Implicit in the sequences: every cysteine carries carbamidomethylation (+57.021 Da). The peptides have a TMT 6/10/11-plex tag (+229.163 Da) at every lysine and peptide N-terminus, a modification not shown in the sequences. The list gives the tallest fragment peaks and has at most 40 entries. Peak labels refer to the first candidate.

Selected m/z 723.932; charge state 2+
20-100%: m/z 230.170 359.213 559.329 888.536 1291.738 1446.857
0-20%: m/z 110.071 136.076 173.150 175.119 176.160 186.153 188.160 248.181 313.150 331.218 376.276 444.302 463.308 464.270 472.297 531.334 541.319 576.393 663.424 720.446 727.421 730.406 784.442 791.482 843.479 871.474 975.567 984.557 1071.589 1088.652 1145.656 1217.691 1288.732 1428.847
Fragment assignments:
y1+ +K	376.276
y2+ +S	463.308
y3+ +I	576.393
y4+ +S	663.424
y5+ +G	720.446
y6+ +A	791.482
y7+ +P	888.536
y8+ +S	975.567
y9+ +L	1088.652
b1+ +E	359.213
b2+ +L	472.297
b3+ +S	559.329
b5+ +PA	727.421
b6+ +G	784.442
b7+ +S	871.474
b8+ +I	984.557
b9+ +S	1071.589
b3-H2O+	541.319
a1+	331.218
a2+	444.302
a3+	531.334
a7+	843.479
parent+	1446.857
int. SPAG	313.150
tag ion	230.170
Peptide candidates:
1. ELSPAGSISK, probability 0.99
Mods: only the fixed ones | Formula: C58[13C]8H113N13[15N]2O20 | Bonds covered: 9 of 9 | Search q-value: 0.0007 | From protein: Poly(A)-specific ribonuclease PARN (PARN, O95453) | Protein positions: 617-626 | Species: Homo sapiens | Order taken from the database: none

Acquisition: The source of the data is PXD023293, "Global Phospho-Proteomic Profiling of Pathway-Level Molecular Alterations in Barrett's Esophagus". The sample was sourced from Homo sapiens. Recorded for this sample: material: esophageal biopsy; multiplexed: Barrett's esophagus, paired adjacent normal and non-Barrett's control biopsies. The proteins were cleaved with trypsin. For these measurements the instrument was Q Exactive HF-X. The peak lists were processed by MaxQuant, which moves fragments of known charge to their 1+ m/z.